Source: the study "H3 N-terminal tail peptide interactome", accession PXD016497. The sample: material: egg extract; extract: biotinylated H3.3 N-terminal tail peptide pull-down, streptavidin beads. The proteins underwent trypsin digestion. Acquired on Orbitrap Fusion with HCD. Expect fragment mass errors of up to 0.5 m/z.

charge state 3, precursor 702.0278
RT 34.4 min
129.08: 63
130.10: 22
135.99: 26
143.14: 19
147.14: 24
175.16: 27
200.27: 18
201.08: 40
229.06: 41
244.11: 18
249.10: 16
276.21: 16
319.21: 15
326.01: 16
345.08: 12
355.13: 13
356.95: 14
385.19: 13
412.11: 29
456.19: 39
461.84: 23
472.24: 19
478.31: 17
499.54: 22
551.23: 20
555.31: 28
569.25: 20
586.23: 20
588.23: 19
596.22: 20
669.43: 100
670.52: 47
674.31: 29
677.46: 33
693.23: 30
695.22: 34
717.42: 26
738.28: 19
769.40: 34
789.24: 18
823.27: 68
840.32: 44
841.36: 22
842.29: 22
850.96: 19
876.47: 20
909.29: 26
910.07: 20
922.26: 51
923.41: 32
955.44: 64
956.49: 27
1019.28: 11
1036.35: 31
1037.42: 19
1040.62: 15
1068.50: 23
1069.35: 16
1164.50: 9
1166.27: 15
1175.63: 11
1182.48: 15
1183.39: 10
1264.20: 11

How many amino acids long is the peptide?
19 residues.

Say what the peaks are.
* 129.08 = y_1-H2O
* 147.14 = y_1
* 201.08 = a_2
* 229.06 = b_2
* 319.21 = y_3
* 356.95 = y_10^3+
* 385.19 = y_7^2+
* 412.11 = b_7^2+
* 456.19 = y_4
* 461.84 = b_8^2+
* 478.31 = y_9^2+
* 551.23 = y_5-H2O
* 569.25 = y_5
* 596.22 = b_5
* 695.22 = b_6
* 769.40 = y_7
* 823.27 = b_7
* 840.32 = y_8
* 841.36 = y_8 M+1
* 922.26 = b_8
* 923.41 = b_8 M+1
* 955.44 = y_9
* 956.49 = y_9 M+1
* 1036.35 = b_9
* 1037.42 = b_9 M+1
* 1068.50 = y_10
* 1069.35 = y_10 M+1
* 1164.50 = y_11-H2O
* 1182.48 = y_11
* 1183.39 = y_11 M+1

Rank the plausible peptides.
VEEHTVQVNLDAEALHTAK [0.99]

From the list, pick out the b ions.
b2, b5, b6, b7, b8 and b9.

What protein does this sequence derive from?
Keratin, type I cytoskeletal 18-A (krt18-a, P08802), residues 273 to 291 (other genes whose proteins hold it: 1).

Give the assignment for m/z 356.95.
m/z 356.95 corresponds to y_10^3+, i.e. the last 10 residues (LDAEALHTAK), charge 3+.

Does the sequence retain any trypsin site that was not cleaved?
None present.